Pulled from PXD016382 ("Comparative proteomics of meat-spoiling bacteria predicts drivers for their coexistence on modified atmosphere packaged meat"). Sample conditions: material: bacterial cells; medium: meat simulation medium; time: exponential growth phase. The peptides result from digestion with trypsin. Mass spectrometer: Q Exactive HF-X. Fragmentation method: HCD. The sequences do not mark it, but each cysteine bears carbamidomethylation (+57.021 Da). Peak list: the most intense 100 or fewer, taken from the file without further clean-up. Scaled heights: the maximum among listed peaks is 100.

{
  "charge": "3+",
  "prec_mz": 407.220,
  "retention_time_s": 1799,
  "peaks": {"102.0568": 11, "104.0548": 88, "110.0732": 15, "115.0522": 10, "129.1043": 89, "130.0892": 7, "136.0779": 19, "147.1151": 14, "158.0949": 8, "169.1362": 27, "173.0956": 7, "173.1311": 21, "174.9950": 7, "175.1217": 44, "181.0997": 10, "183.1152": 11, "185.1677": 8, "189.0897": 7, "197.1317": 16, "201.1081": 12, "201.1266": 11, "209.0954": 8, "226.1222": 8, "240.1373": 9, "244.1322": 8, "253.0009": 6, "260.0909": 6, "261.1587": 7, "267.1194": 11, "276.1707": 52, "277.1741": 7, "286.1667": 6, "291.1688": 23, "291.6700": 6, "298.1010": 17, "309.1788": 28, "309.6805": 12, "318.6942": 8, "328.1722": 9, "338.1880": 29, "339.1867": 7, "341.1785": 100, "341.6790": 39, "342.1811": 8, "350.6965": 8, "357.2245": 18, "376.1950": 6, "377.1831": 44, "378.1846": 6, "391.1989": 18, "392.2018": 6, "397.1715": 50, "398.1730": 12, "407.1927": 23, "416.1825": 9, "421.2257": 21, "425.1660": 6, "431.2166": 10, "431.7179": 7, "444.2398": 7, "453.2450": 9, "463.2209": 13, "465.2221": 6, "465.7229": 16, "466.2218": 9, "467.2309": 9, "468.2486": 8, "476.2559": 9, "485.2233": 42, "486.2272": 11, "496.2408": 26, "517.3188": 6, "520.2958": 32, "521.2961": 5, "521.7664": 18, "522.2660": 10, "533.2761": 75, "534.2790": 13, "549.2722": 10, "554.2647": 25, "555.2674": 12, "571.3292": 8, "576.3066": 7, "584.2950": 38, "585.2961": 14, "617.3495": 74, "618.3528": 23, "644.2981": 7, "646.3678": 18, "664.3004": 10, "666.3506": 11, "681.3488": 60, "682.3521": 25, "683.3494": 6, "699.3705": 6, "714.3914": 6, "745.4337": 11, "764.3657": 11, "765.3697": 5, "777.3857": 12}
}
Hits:
1. GGSIKLDGTDTR [fairly confident]
Modified residues: none; Chemical formula: C49H86N16O20; Backbone bonds with an ion: 8 of 11; Order taken from the database: S3-I4, G8-T9
Labelled peaks: 115.0522 b2, 158.0949 y1-NH3, 175.1217 y1, 276.1707 y2, 277.1741 y2 isotope, 391.1989 y3, 392.2018 y3 isotope, 444.2398 y8-H2O^2, 453.2450 y8^2, 549.2722 y5, 664.3004 y6, 777.3857 y7